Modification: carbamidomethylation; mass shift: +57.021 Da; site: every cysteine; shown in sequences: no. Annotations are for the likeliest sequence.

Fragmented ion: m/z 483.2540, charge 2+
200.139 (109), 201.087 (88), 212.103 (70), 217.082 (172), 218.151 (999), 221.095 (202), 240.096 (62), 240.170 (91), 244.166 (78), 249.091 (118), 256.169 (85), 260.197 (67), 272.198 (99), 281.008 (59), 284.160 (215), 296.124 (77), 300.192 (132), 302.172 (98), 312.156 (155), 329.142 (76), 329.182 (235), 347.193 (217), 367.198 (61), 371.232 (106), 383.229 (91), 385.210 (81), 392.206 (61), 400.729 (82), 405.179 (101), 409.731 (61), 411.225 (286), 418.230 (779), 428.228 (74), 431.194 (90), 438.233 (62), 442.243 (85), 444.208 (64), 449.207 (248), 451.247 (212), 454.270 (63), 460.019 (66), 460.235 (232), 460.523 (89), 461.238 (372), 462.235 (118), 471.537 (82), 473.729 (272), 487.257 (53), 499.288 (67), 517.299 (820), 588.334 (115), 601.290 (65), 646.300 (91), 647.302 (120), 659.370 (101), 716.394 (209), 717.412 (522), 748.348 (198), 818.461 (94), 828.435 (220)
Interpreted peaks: 218.15: y2+ +AK, 347.19: y3+ +E, 418.23: y4+ +A, 517.30: y5+ +V, 717.41: y6+ +K(+72.02), 818.46: y7+ +T, 409.73: y7++, 249.09: b2+ +M(+15.99)T, 449.21: b3+ +K(+72.02), 748.35: b6+ +VAE, 200.14: y2-H2O+, 329.18: y3-H2O+, 499.29: y5-H2O+, 400.73: y7-H2O++, 385.21: b3-CH4SO+, 431.19: b3-H2O+, 221.10: a2+, 201.09: int(AE), 272.20: int(K(+72.02)V-CO), 284.16: int(TK(+72.02)-H2O), 300.19: int(K(+72.02)V), 302.17: int(TK(+72.02)), 371.23: int(K(+72.02)VA)
Best candidate: M(+15.99)TK(+72.02)VAEAK (75%)
Observed mass: 964.493 Da

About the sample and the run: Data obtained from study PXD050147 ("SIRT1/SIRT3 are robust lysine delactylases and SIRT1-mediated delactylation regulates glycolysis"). The sample originates from Homo sapiens. The sample: strain: HepG2; material: cells; health: hepatoblastoma; genotype: SIRT1 knockout; extract: lysine lactylation peptide enrichment (pan anti-Kla). The peptides come from proteins digested with trypsin. Acquired on Q Exactive HF with HCD.